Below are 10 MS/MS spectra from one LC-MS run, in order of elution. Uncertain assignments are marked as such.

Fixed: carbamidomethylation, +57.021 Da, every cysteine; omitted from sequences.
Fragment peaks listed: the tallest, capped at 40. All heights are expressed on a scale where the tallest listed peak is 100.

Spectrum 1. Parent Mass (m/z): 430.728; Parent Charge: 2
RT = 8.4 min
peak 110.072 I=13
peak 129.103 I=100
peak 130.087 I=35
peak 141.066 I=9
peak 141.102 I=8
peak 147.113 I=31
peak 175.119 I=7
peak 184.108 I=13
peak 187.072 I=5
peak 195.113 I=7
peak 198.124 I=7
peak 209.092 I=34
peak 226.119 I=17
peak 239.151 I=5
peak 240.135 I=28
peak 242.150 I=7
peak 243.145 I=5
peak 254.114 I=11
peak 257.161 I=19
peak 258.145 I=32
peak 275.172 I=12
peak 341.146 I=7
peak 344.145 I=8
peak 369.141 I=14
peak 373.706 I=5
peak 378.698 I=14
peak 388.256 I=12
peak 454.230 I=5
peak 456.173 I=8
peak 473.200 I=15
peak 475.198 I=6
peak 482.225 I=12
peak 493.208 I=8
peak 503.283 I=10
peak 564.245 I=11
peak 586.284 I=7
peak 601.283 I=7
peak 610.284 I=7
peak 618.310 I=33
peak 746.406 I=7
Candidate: KEAEQQK - very low, 10% / QAEEKQK - very low, 10%
More than one sequence is compatible with the scan.
Assigned peaks under the best match: 147.113 -> y1 +K; 275.172 -> y2 +Q; 258.145 -> b2 +KE; 586.284 -> b5 +AEQ; 129.103 -> y1-18; 130.087 -> y1-17; 257.161 -> y2-18; 240.135 -> b2-18

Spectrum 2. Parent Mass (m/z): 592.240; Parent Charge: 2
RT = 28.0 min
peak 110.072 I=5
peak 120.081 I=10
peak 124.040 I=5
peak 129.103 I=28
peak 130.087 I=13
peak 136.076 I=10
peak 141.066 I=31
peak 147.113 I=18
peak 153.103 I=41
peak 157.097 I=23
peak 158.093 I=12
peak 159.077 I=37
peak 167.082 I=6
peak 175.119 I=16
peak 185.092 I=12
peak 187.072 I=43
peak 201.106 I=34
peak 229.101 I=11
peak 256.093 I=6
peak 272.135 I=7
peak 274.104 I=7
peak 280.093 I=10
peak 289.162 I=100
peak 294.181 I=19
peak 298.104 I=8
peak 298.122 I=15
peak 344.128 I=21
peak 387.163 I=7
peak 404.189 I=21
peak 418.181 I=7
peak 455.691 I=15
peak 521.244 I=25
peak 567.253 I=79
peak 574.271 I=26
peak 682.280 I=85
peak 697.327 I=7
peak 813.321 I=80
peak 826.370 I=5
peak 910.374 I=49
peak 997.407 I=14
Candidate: no reliable match

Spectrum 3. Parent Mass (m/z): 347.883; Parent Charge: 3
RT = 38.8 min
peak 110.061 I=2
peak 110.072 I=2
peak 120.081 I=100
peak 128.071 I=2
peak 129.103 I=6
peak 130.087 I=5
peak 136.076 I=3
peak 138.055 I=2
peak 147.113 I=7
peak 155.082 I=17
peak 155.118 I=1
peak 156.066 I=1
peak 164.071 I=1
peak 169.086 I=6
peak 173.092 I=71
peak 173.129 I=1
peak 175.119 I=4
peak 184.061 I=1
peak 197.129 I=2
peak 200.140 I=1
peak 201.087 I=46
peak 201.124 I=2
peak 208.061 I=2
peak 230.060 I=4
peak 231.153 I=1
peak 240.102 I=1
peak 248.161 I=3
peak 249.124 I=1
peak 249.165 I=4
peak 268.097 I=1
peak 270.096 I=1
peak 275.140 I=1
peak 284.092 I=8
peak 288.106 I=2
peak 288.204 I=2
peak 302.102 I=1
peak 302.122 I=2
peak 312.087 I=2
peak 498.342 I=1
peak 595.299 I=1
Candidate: unknown

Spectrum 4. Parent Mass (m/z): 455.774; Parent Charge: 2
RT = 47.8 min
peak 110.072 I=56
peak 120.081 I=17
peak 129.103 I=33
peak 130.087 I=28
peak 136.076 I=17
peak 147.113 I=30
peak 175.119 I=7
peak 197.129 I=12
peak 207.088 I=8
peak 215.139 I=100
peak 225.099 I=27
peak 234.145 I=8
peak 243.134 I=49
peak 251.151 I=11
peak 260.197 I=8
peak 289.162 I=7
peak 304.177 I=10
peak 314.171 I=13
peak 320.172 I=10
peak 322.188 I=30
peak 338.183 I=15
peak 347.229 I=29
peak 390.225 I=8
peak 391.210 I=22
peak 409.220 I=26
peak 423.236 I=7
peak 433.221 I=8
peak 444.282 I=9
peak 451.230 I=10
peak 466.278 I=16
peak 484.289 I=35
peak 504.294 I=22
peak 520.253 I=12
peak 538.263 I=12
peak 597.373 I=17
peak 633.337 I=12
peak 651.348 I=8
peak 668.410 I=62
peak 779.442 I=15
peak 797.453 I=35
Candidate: ELALLHSK - medium, 65% / LEALLHSK - very low, 15%
These differ by one swap of neighbours.
Assigned peaks under the best match: 147.113 -> y1 +K; 234.145 -> y2 +S; 484.289 -> y4 +LH; 597.373 -> y5 +L; 668.410 -> y6 +A; 243.134 -> b2 +EL; 314.171 -> b3 +A; 129.103 -> y1-18; 130.087 -> y1-17; 466.278 -> y4-18; 215.139 -> a2; 207.088 -> int HS-18; 225.099 -> int HS; 251.151 -> int LH; 320.172 -> int LHS-18; 338.183 -> int LHS; 110.072 -> Imm-H

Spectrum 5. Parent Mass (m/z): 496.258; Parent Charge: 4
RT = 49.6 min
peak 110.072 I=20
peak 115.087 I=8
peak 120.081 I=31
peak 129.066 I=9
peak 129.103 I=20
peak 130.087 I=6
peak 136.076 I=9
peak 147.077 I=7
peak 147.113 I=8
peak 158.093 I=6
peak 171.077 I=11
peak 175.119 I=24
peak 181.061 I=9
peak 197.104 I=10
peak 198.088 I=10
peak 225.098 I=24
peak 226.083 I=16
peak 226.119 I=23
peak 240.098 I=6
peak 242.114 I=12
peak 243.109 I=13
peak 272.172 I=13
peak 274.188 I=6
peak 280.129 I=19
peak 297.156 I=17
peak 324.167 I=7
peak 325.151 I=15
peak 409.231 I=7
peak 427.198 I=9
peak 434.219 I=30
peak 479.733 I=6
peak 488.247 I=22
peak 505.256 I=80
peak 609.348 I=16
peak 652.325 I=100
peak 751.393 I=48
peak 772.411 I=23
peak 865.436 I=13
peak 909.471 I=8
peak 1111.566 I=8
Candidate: no confident match
Seems to contain ions of: QNVFACVR, charge 2, m/z 497.25; its peaks: 175.119 -> y1; 243.109 -> b2; 274.188 -> y2; 434.219 -> y3; 505.256 -> y4; 652.325 -> y5; 751.393 -> y6; 865.436 -> y7

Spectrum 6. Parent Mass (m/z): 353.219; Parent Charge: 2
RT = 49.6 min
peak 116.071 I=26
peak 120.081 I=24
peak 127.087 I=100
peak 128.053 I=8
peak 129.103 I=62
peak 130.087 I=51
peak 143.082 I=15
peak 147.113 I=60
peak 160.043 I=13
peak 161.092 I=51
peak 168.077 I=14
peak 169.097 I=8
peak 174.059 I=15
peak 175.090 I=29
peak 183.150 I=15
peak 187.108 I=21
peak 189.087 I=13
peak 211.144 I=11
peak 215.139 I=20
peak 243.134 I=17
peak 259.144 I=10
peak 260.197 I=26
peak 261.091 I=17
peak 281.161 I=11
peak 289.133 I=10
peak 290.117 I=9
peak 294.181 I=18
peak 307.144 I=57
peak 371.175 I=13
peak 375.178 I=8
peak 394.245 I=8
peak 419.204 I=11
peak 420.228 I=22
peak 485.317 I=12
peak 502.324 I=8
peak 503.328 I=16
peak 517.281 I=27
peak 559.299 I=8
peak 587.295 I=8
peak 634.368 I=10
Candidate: no confident match

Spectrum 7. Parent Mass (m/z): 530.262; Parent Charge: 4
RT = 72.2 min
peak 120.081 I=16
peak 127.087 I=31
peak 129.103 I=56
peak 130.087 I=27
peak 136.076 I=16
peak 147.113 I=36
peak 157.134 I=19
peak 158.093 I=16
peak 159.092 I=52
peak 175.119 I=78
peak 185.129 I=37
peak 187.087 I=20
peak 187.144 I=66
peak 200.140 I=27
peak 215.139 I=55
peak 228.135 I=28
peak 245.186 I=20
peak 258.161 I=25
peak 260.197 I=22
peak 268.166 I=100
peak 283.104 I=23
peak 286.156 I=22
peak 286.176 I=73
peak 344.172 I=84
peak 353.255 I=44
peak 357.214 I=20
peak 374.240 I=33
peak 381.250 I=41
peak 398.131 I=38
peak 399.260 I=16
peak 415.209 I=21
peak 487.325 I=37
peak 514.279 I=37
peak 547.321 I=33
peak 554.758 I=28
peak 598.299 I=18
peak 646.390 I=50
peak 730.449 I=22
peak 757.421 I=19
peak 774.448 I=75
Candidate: no reliable match

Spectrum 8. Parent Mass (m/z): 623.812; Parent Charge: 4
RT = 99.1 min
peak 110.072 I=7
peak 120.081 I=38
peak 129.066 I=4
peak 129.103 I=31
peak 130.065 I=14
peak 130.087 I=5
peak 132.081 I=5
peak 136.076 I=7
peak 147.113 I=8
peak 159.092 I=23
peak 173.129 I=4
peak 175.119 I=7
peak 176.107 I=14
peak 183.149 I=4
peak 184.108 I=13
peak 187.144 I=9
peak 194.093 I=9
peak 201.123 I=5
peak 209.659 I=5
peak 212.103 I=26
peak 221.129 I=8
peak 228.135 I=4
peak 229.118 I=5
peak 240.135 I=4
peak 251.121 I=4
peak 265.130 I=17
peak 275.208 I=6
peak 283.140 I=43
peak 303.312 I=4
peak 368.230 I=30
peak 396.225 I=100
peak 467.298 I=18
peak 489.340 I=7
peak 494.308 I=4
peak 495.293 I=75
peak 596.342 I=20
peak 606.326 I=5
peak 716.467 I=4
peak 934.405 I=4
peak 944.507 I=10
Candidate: FTDDDKTDHLSWEWNLTIKK - low, 60%
Assigned peaks: 147.113 -> y1 +K; 275.208 -> y2 +K; 489.340 -> y4 +TI; 716.467 -> y6 +NL; 129.103 -> y1-18; 130.087 -> y1-17; 221.129 -> a2; 110.072 -> Imm-H; 120.081 -> Imm-F; 159.092 -> Imm-W

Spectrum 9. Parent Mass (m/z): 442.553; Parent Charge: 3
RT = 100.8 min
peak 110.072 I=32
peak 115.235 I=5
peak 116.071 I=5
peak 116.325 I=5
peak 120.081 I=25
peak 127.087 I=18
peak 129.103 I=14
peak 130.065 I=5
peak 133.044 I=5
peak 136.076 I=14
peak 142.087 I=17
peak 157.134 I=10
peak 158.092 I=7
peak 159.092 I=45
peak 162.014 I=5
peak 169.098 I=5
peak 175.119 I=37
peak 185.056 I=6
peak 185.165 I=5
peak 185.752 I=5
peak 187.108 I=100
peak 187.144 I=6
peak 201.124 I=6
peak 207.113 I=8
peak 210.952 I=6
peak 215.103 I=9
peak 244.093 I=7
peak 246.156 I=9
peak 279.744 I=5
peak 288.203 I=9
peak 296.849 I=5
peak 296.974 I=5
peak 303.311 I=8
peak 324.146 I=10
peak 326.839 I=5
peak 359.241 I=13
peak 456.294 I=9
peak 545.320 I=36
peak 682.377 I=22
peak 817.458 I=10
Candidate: DVAGDWHWALR - fairly high, 95%
Monoisotopic mass: 1324.6313 Da | Explained intensity: 59% | From protein: Protein spinster homolog 1 (Spns1, Q8R0G7)
Assigned peaks: 175.119 -> y1 +R; 288.203 -> y2 +L; 359.241 -> y3 +A; 545.320 -> y4 +W; 682.377 -> y5 +H; 215.103 -> b2 +DV; 158.092 -> y1-17; 187.108 -> a2; 244.093 -> int AGD; 324.146 -> int WH; 110.072 -> Imm-H; 159.092 -> Imm-W

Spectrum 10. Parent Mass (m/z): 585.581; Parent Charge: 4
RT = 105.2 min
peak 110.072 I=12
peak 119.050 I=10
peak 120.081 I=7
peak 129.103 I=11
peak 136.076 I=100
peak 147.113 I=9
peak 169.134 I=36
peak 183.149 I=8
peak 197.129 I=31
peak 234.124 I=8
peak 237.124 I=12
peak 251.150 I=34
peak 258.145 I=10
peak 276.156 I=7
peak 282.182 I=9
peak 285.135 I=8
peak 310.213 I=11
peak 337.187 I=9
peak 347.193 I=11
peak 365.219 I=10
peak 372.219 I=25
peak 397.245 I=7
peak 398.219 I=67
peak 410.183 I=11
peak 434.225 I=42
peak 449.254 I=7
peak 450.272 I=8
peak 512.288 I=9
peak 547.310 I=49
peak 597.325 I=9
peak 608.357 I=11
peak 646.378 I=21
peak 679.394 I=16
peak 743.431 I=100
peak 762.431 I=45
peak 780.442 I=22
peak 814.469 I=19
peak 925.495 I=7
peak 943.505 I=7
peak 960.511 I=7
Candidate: KVQLLLNGGDVLETLQEKGER - low, 60%
Assigned peaks: 960.511 -> y8; 679.394 -> b19^3
Apparently also in the isolation window: IHFPLATYAPVISAEK, charge 3, m/z 586.33; its peaks: 147.113 -> y1; 251.150 -> b2; 276.156 -> y2; 347.193 -> y3; 398.219 -> b3; 434.225 -> y4; 547.310 -> y5; 608.357 -> b5; 646.378 -> y6; 743.431 -> y7; 780.442 -> b7; 814.469 -> y8; 943.505 -> b8

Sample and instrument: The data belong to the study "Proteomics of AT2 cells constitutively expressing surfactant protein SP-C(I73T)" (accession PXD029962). The analysed material came from Mus musculus. The sample: strain: C57BL/6J; material: isolated lung alveolar type 2 cells; genotype: Sftpc I73T knock-in with Emc3 deletion in AT2 cells (I73T/CreERT;Emc3 flox/flox). Digestion was done with trypsin. Fragment spectra were generated by HCD and measured on Q Exactive HF.